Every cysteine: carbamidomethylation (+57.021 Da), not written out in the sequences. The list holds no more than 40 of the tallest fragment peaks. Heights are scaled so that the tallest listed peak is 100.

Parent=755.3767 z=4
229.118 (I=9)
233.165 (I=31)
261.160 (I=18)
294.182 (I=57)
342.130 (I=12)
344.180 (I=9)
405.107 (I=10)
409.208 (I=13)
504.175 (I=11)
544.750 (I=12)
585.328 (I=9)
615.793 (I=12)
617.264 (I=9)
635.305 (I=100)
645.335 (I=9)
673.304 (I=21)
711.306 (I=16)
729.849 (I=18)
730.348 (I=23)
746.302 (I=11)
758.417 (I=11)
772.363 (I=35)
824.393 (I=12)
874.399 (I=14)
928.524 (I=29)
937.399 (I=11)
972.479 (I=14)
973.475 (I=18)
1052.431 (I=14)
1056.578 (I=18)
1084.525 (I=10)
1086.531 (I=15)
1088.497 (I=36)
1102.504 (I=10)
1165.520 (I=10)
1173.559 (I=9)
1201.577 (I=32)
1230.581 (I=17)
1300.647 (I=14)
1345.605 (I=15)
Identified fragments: 294.18: y2; 409.21: y3; 635.31: y5; 772.36: y6; 972.48: y8; 1086.53: y9; 1173.56: y10; 1230.58: y11; 615.79: y11(2+); 1345.61: y12; 673.30: y12(2+); 729.85: y13(2+); 504.18: b4; 617.26: b5; 746.30: b6; 874.40: b7; 973.48: b8; 1088.50: b9; 544.75: b9(2+); 1201.58: b10; 1300.65: b11; 229.12: int(DL); 233.17: int(FL-CO); 261.16: int(FL); 342.13: int(PED); 405.11: int(DCE); 730.35: y13(2+)+i
Candidates: {"VDCEIEKVDLVFLLDGSNSIHPEDFK": "high, 99%"}
Modified residues: only the fixed ones | Elemental formula: C134H208N32O45S | Precursor mass error: +2.8 ppm | Cleavages seen: 18 of 25 | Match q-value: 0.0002 | Precursor neutral mass: 3017.478 Da

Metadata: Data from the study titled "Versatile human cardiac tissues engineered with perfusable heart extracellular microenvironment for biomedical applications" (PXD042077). The material is from Sus scrofa domesticus. The digestion used trypsin. Acquisition details: instrument Q Exactive HF, fragmentation HCD.